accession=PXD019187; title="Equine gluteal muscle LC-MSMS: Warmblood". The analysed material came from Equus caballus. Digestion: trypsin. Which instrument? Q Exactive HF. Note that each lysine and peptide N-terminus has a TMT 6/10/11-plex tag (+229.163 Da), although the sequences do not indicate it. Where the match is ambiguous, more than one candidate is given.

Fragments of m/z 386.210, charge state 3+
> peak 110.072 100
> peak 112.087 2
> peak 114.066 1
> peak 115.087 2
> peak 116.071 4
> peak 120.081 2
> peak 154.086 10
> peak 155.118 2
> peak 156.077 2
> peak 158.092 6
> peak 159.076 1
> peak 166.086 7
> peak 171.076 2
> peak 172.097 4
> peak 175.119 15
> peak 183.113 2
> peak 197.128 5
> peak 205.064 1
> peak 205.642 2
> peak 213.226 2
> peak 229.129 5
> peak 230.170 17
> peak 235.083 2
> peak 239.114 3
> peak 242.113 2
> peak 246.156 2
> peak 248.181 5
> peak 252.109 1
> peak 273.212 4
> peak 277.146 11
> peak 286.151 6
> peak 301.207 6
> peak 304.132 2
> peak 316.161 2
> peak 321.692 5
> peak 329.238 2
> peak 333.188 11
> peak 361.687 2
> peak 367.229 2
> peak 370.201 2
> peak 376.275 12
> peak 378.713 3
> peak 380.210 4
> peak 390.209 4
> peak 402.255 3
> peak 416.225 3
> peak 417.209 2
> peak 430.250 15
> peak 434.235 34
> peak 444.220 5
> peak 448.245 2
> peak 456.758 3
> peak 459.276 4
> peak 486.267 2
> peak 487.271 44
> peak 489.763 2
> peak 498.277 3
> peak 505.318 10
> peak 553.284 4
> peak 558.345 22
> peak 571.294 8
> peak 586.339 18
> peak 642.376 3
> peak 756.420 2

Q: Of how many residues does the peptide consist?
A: 9 residues long.

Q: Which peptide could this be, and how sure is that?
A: AEGVHTSAR [high]

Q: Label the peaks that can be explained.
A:
| m/z | ion |
|---|---|
| 175.119 | y1 |
| 246.156 | y2 |
| 333.188 | y3 |
| 434.235 | y4 |
| 571.294 | y5 |
| 286.151 | y5²⁺ |
| 301.207 | b1 |
| 430.250 | b2 |
| 487.271 | b3 |
| 586.339 | b4 |
| 158.092 | y1-NH3 |
| 229.129 | y2-NH3 |
| 316.161 | y3-NH3 |
| 416.225 | y4-H2O |
| 417.209 | y4-NH3 |
| 553.284 | y5-H2O |
| 277.146 | y5-H2O²⁺ |
| 273.212 | a1 |
| 402.255 | a2 |
| 459.276 | a3 |
| 558.345 | a4 |
| 380.210 | p-H2O³⁺ |
| 159.076 | int SA |
| 239.114 | int HT |
| 110.072 | imm. H |
| 112.087 | imm. R-NH3 |
| 230.170 | intact tag |

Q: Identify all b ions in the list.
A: b1, b2, b3 and b4.

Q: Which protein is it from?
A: Obscurin (OBSCN, A0A9L0SKN7), residues 2333 to 2341.

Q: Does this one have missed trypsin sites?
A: There are none.

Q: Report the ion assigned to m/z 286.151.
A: Identity of m/z 286.151: y5²⁺ - the last 5 residues (HTSAR), charge 2+.